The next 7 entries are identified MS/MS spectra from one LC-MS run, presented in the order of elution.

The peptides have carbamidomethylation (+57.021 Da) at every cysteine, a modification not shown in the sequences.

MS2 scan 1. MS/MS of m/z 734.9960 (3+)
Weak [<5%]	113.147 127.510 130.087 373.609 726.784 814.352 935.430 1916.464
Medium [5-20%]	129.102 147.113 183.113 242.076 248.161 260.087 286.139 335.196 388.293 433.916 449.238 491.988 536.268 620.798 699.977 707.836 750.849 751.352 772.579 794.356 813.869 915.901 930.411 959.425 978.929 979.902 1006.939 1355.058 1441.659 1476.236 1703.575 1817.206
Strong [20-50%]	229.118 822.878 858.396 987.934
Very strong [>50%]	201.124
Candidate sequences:
1) DLGSDAGSSSSSSRASSQSNSTK [almost certain]
Formula: C82H139N29O42
Monoisotopic mass: 2201.9632 Da
Fragment annotation: 129.102 is y1-H2O, 130.087 is y1-NH3, 147.113 is y1, 201.124 is a2, 229.118 is b2, 242.076 is int. GSD-H2O, 248.161 is y2, 260.087 is int. GSD, 286.139 is b3, 335.196 is y3, 449.238 is y4, 536.268 is y5, 750.849 is y15++, 751.352 is y7, 794.356 is y16++, 813.869 is y17-H2O++, 814.352 is y17-NH3++, 822.878 is y17++, 858.396 is y18++, 915.901 is y19++, 959.425 is y20++, 978.929 is y21-H2O++, 987.934 is y21++

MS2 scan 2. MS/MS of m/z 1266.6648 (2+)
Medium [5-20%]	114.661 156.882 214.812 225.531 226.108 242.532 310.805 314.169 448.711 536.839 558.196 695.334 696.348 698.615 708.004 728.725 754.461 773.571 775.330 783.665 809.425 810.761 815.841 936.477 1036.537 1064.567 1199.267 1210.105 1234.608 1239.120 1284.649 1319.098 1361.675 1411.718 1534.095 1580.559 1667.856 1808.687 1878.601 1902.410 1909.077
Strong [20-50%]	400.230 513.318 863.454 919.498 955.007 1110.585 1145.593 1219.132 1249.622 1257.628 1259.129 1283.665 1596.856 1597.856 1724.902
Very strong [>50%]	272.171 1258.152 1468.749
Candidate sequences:
1) LEAFYALGAKGQGQSQEQILQPR [almost certain]
Formula: C112H178N32O35
Monoisotopic mass: 2531.3132 Da
Fragment annotation: 272.171 is y2, 314.169 is b3, 400.230 is y3, 513.318 is y4, 695.334 is b6, 754.461 is y6, 919.498 is y17++, 936.477 is b9, 955.007 is y18++, 1036.537 is y19++, 1064.567 is b10, 1145.593 is y21++, 1210.105 is y22++, 1257.628 is parent-H2O++, 1258.152 is parent-NH3++, 1283.665 is y11, 1411.718 is y12, 1468.749 is y13, 1596.856 is y14, 1597.856 is y14 isotope, 1667.856 is y15, 1724.902 is y16

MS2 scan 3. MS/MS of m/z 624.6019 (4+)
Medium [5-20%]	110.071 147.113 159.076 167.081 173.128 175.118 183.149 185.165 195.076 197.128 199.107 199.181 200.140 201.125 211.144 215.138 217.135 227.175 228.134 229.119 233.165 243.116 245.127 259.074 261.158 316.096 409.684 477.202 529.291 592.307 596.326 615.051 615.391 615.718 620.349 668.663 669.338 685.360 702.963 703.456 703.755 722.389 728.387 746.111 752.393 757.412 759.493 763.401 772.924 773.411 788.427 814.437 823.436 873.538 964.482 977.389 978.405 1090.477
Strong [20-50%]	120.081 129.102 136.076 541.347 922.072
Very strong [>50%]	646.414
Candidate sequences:
1) QMGAGAHPPMILPLPLRKPTTLR [highly likely]
Formula: C112H191N33O27S2
Monoisotopic mass: 2494.4029 Da
Fragment annotation: 110.071 is H immonium, 175.118 is y1, 541.347 is y9++, 615.051 is y16+++, 620.349 is parent-NH3++++, 646.414 is y11++, 702.963 is y12++, 746.111 is y21+++, 759.493 is y13++, 873.538 is y15++, 922.072 is y16++

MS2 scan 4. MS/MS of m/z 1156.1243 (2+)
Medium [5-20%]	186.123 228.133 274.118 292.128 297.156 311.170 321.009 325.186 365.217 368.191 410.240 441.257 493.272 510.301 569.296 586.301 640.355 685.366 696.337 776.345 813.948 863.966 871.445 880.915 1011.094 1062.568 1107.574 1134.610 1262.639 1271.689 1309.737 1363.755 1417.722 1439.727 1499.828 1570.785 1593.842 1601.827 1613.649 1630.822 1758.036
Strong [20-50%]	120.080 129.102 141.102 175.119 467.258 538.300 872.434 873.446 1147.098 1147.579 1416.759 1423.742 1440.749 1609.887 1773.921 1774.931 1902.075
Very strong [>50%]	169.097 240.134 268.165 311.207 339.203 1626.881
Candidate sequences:
1) APAVAGAFPLGLNSSRLLQEDGK [highly likely]
Formula: C102H167N29O32
Monoisotopic mass: 2310.2332 Da
Fragment annotation: 120.080 is F immonium, 129.102 is y1-H2O, 141.102 is a2, 169.097 is b2, 186.123 is y2-H2O, 228.133 is int. VAG, 240.134 is b3, 268.165 is int. PAV, 311.207 is a4, 339.203 is b4, 410.240 is b5, 467.258 is b6, 510.301 is a7, 538.300 is b7, 685.366 is b8, 813.948 is y15++, 1626.881 is y15

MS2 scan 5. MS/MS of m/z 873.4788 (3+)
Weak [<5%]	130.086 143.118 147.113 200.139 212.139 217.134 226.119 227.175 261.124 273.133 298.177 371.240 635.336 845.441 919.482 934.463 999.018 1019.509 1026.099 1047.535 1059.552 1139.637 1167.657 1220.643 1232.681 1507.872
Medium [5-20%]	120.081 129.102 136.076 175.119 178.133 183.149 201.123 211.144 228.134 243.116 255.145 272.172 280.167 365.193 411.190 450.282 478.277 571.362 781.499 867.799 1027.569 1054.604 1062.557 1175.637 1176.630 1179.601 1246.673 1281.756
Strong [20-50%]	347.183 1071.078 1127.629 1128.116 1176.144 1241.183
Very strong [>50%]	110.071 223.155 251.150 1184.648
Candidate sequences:
1) HLNISSNNTLSRNLCLPISLVPR [almost certain]
Formula: C112H192N36O34S
Monoisotopic mass: 2617.4122 Da
Fragment annotation: 110.071 is H immonium, 175.119 is y1, 183.149 is int. LP-CO, 200.139 is int. LN-CO, 201.123 is int. IS, 211.144 is int. LP, 223.155 is a2, 228.134 is int. LN, 251.150 is b2, 255.145 is y2-NH3, 272.172 is y2, 280.167 is int. PIS-H2O, 298.177 is int. PIS, 347.183 is b3-H2O, 365.193 is b3, 371.240 is y3, 450.282 is a4, 478.277 is b4, 571.362 is y5, 781.499 is y7, 867.799 is parent-NH3+++, 919.482 is b16++, 1027.569 is y18++, 1054.604 is y9, 1059.552 is b19-NH3++, 1062.557 is y19-NH3++, 1071.078 is y19++, 1127.629 is y20++, 1175.637 is y21-H2O++, 1176.144 is y21-NH3++, 1184.648 is y21++, 1232.681 is y22-NH3++, 1241.183 is y22++

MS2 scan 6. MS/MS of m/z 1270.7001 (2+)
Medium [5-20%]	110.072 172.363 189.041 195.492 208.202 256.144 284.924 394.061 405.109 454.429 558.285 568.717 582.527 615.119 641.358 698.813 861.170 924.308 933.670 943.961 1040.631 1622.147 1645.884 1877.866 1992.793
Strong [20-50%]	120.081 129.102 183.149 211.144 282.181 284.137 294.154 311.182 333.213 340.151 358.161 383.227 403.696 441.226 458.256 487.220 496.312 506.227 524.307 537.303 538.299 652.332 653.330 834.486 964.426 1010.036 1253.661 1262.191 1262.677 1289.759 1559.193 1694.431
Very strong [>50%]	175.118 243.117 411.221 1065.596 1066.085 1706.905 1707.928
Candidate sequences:
1) PLAELPGRPPIFWPGVVQGAPWR [highly likely]
Formula: C123H182N32O27
Monoisotopic mass: 2539.3852 Da
Fragment annotation: 120.081 is F immonium, 175.118 is y1, 183.149 is a2, 211.144 is b2, 282.181 is b3, 311.182 is int. PGR, 383.227 is a4, 411.221 is b4, 441.226 is y3-NH3, 458.256 is y3, 496.312 is a5, 524.307 is b5, 538.299 is int. PGVVQG, 834.486 is b8, 1065.596 is y19++, 1262.191 is parent-NH3++, 1706.905 is y15

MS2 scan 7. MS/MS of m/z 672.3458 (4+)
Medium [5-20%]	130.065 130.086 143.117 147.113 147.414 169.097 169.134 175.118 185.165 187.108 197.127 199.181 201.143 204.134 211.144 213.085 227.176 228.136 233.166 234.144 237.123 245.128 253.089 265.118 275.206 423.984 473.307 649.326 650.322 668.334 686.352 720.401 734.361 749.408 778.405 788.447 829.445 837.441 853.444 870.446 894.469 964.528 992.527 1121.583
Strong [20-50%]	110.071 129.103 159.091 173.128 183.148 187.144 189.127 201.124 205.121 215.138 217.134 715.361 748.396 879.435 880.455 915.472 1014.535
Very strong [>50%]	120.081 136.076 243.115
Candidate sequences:
1) TLYRDVMLETYSSLVSLGHCITK [highly likely]
Formula: C118H192N30O37S2
Monoisotopic mass: 2685.3506 Da
Fragment annotation: 110.071 is H immonium, 129.103 is y1-H2O, 130.086 is y1-NH3, 136.076 is Y immonium, 147.113 is y1, 187.144 is a2, 197.127 is b2-H2O, 215.138 is b2, 649.326 is b5, 715.361 is y6, 720.401 is a6, 748.396 is b6, 879.435 is b7, 915.472 is y8, 964.528 is a8, 992.527 is b8, 1014.535 is y9, 1121.583 is b9

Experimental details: Recorded for this sample: run type: standard. Fragmentation technique: HCD. The peptides are synthetic standards.